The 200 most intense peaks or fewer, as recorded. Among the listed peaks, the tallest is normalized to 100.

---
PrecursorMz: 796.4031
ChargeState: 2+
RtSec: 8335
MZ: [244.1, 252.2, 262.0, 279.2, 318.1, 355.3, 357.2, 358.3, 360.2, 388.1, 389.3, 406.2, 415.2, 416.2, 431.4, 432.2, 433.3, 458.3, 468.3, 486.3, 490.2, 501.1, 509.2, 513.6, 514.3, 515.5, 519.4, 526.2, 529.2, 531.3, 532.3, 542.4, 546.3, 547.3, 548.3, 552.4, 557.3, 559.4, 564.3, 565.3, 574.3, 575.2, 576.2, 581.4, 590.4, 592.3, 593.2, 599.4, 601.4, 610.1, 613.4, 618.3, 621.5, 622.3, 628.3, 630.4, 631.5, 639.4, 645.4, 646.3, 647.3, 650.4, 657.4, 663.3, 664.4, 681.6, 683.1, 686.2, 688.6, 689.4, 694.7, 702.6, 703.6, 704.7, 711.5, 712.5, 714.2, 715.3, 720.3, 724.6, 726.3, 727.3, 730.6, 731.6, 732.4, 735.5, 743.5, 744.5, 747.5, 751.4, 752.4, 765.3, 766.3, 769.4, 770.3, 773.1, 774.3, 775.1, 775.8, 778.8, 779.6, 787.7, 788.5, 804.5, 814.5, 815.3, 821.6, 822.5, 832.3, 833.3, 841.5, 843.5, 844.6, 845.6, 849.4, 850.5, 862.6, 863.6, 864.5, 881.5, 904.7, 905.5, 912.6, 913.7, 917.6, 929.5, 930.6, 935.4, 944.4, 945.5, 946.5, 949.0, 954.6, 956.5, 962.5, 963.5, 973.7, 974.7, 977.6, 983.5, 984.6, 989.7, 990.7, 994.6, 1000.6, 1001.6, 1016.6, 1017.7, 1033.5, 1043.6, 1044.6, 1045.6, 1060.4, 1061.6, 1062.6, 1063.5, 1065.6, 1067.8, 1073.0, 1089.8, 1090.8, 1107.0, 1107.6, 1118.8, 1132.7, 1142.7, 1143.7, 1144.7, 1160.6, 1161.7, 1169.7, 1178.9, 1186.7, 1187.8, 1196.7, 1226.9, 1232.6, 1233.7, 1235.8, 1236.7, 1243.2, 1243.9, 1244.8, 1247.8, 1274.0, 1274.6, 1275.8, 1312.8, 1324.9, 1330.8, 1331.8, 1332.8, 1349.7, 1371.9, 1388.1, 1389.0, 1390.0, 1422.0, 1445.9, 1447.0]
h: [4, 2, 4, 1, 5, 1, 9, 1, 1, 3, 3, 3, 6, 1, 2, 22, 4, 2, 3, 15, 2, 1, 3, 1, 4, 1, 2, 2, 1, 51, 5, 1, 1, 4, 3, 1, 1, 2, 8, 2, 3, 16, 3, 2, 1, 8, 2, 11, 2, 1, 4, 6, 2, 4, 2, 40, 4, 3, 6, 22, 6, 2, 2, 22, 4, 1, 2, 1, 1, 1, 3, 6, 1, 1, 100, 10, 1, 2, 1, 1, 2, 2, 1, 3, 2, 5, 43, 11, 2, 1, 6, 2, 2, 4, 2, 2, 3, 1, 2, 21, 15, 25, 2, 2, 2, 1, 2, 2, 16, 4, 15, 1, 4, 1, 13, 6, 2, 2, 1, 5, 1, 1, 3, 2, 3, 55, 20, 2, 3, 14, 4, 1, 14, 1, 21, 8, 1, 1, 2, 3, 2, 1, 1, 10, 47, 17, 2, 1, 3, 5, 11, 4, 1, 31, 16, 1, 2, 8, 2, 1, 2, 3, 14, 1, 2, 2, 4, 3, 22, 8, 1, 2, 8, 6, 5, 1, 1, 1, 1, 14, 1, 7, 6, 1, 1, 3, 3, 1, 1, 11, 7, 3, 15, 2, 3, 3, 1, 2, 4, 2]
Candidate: [Carbamidomethyl]-FGSGWAWLVVNNGK, 60%
Observed mass: 1590.792 Da
Labelled peaks: 244.1 [b2-H2O]; 262.0 [b2]; 318.1 [y3]; 388.1 [b4-H2O]; 406.2 [b4]; 415.2 [y4-NH3]; 416.2 [y4-NH3 isotope]; 432.2 [y4]; 433.3 [y4 isotope]; 514.3 [y5-NH3]; 515.5 [y5-NH3 isotope]; 531.3 [y5]; 532.3 [y5 isotope]; 564.3 [a5]; 574.3 [b5-H2O]; 575.2 [b5-NH3]; 576.2 [b5-NH3 isotope]; 592.3 [b5]; 593.2 [b5 isotope]; 613.4 [y6-NH3]; 630.4 [y6]; 631.5 [y6 isotope]; 646.3 [b6-NH3]; 647.3 [b6-NH3 isotope]; 663.3 [b6]; 664.4 [b6 isotope]; 743.5 [y7]; 744.5 [y7 isotope]; 787.7 [parent-H2O 2+]; 849.4 [b7]; 850.5 [b7 isotope]; 929.5 [y8]; 930.6 [y8 isotope]; 944.4 [b8-H2O]; 962.5 [b8]; 963.5 [b8 isotope]; 983.5 [y9-NH3]; 984.6 [y9-NH3 isotope]; 1000.6 [y9]; 1001.6 [y9 isotope]; 1033.5 [a9]; 1043.6 [b9-H2O]; 1061.6 [b9]; 1062.6 [b9 isotope]; 1142.7 [b10-H2O]; 1160.6 [b10]; 1161.7 [b10 isotope]; 1186.7 [y10]; 1187.8 [y10 isotope]; 1274.6 [b11]; 1330.8 [y12]; 1331.8 [y12 isotope]

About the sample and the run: Sample: Bacillus subtilis subsp. subtilis str. 168. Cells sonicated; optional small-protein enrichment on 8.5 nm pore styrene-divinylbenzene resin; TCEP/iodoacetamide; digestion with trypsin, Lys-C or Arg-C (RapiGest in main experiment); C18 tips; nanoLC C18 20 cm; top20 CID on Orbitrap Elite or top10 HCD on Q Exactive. Sample conditions: strain: 168 trp+; material: cells; extract: trypsin digest; method: LTQ Orbitrap Elite, CID. Protease: trypsin. Ion dissociation was performed by CID. Fragment m/z values are accurate only to about 0.5.